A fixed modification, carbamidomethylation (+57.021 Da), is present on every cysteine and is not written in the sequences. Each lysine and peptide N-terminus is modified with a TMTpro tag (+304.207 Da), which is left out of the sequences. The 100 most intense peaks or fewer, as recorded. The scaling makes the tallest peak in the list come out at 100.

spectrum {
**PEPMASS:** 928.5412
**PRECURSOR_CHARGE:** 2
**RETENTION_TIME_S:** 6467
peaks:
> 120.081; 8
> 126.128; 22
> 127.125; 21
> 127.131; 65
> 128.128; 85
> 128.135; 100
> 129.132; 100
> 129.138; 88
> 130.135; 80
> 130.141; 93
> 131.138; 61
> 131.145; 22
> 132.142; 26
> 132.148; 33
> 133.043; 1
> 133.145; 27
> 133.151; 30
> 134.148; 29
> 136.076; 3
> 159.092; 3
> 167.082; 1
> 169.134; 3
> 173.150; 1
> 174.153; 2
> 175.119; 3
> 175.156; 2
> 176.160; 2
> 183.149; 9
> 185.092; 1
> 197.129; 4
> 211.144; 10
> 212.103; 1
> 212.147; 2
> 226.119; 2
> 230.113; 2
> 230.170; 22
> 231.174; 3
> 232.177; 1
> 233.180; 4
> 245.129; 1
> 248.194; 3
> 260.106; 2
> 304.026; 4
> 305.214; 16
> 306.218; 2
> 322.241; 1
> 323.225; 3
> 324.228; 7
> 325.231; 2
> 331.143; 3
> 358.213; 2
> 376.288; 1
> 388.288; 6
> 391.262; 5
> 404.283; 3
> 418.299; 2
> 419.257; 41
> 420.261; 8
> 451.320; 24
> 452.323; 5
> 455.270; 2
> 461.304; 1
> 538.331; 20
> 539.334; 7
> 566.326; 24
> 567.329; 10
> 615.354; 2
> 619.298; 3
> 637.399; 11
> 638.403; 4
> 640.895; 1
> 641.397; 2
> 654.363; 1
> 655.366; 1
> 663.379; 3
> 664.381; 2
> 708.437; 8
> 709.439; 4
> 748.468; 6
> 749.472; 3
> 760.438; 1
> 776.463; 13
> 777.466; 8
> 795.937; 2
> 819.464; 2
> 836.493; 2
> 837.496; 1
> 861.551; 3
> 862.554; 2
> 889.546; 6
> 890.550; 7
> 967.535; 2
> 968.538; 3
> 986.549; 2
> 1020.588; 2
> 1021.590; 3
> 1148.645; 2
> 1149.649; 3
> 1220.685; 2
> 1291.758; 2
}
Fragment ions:
y1 +K: 451.320
y2 +W: 637.399
y3 +A: 708.437
y4 +Q: 836.493
y5 +M: 967.535
b1 +N: 419.257
b2 +F: 566.326
b3 +P: 663.379
b4 +L: 776.463
b5 +L: 889.546
b6 +M: 1020.588
b7 +Q: 1148.645
y4-NH3: 819.464
a1: 391.262
a2: 538.331
a4: 748.468
a5: 861.551
internal PL-CO: 183.149
internal PL: 211.144
internal FP: 245.129
internal MQ: 260.106
internal PLL: 324.228
internal MQA: 331.143
internal FPL: 358.213
internal PLLM: 455.270
internal PLLMQA: 654.363
F immonium: 120.081
W immonium: 159.092
whole tag: 305.214
tag reporter: 126.128
tag reporter: 127.125
tag reporter: 127.131
tag reporter: 128.128
tag reporter: 128.135
tag reporter: 129.132
tag reporter: 129.138
tag reporter: 130.135
tag reporter: 130.141
tag reporter: 131.138
tag reporter: 131.145
tag reporter: 132.142
tag reporter: 132.148
tag reporter: 133.145
tag reporter: 133.151
tag reporter: 134.148
internal PL iso1: 212.147
whole tag iso1: 306.218
internal PLL iso1: 325.231
b1 iso1: 420.261
y1 iso1: 452.323
a2 iso1: 539.334
b2 iso1: 567.329
y2 iso1: 638.403
b3 iso1: 664.381
y3 iso1: 709.439
a4 iso1: 749.472
b4 iso1: 777.466
y4 iso1: 837.496
a5 iso1: 862.554
b5 iso1: 890.550
b7 iso1: 1149.649
Possible peptides: {"NFPLLMQAWK": "very high, 99%"}
Theoretical neutral mass: 1855.0675 Da | Matched intensity: 92% | Bond coverage: 9 of 9 | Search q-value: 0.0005 | Measured neutral mass: 1855.068 Da | Peptide ends: one end was not made by the enzyme | Stretches of unproven order: none

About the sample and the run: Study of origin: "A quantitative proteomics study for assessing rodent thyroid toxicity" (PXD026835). Sample source (organism): Rattus norvegicus. Conditions of this sample: strain: Wistar (RjHan:WI), male; material: liver; fraction: 1. Digestion protease: trypsin. MS instrument: Q Exactive HF | fragmentation: HCD.